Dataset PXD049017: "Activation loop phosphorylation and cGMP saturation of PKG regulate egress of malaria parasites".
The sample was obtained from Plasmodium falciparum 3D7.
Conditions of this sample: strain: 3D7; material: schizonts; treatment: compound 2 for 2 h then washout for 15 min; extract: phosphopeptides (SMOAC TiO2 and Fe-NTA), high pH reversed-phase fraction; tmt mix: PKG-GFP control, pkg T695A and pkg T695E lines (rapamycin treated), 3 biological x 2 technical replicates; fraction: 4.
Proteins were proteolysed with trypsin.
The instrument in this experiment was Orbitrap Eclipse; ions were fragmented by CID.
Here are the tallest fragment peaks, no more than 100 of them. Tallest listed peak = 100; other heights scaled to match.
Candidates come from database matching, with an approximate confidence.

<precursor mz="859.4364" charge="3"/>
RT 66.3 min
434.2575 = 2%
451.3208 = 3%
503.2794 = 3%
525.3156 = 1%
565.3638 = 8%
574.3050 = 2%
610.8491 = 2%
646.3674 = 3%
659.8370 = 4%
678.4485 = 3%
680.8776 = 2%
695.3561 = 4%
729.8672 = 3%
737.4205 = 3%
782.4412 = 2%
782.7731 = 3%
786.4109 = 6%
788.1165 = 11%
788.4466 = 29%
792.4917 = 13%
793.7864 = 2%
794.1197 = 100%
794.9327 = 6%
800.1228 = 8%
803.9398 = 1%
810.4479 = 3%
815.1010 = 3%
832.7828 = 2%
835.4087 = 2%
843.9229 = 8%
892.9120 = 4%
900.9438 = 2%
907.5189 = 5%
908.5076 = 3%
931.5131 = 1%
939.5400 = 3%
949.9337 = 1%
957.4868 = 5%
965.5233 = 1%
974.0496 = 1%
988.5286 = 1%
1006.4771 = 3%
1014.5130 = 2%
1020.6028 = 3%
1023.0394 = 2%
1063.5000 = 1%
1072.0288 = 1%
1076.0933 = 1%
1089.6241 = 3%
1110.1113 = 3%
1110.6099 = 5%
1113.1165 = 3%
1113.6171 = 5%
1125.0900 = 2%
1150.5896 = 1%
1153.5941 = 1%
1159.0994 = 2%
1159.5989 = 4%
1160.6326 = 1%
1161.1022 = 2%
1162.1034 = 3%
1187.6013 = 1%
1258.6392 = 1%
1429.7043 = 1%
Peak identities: 792.49 (y4), 843.92 (b10-98(2+)), 565.36 (y2), 786.41 (b9-98(2+)), 907.52 (y5), 957.49 (b12-98(2+)), 695.36 (b7(2+)), 659.84 (b6(2+)), 892.91 (b10(2+)), 729.87 (b8-98(2+)), 1020.60 (y6), 451.32 (y1), 1006.48 (b12(2+)), 678.45 (y3), 1089.62 (y7-98), 646.37 (b7-98(2+)), 503.28 (b2-98), 939.54 (y12-98(2+)), 574.31 (b4(2+)), 434.26 (b1), 610.85 (b6-98(2+)), 1023.04 (y13-98(2+)), 900.94 (b11-98(2+)), 1014.51 (b13-98(2+)), 1187.60 (y7), 1429.70 (y10), 525.32 (b4-98(2+)), 1072.03 (y13(2+)), 988.53 (y12(2+)), 1063.50 (b13(2+)), 931.51 (y11(2+)), 1258.64 (y8), 949.93 (b11(2+))
Peptide candidates: {"(tmtpro)-ES(ph)NK(tmtpro)GNAS(ph)IDNINK(tmtpro)": "99%"}
Chemical formula: C84[13C]21H179N23[15N]6O40P2 | Calculated monoisotopic mass: 2575.2866 Da | Precursor error: +0.3 ppm | Explained intensity: 33% | Bond coverage: 12 of 13 | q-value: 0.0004 | Protein match: Uncharacterized protein (PF3D7_1207000, Q8I5X5) | Taxon: Plasmodium falciparum | Observed mass: 2575.287 Da | Order not shown by the fragments: G5-N6